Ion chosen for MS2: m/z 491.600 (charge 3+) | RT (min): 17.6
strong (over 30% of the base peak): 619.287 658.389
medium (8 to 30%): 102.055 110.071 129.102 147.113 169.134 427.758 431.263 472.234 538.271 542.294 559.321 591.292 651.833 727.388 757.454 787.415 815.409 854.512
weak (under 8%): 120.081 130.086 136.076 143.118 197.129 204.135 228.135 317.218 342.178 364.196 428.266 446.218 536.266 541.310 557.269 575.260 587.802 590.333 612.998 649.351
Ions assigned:
102.055 immonium E
129.102 y1-H2O
130.086 y1-NH3
147.113 y1
169.134 internal PV-CO
197.129 internal PV
204.135 y2
228.135 internal VQ
317.218 y3
342.178 internal VQN
427.758 y8++
431.263 y4
472.234 b4-H2O
542.294 y5-NH3
559.321 y5
591.292 a5
619.287 b5
658.389 y6
757.454 y7
787.415 a7
815.409 b7
854.512 y8
Likeliest peptide: RMTTEPVVQNLGK, probability 99%
Backbone bonds with an ion: 8 of 12
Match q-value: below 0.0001
Species: Akkermansia muciniphila
Order taken from the database: R1-E5

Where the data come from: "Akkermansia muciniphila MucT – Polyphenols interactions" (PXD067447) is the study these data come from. The material is from Akkermansia muciniphila ATCC BAA-835. The sample: strain: MucT (ATCC BAA-835); material: cells; medium: basal medium; treatment: vehicle control; time: 12 h. Digestion of the proteins employed trypsin. The fragmentation method was HCD, and the measurements were made on Orbitrap Exploris 480.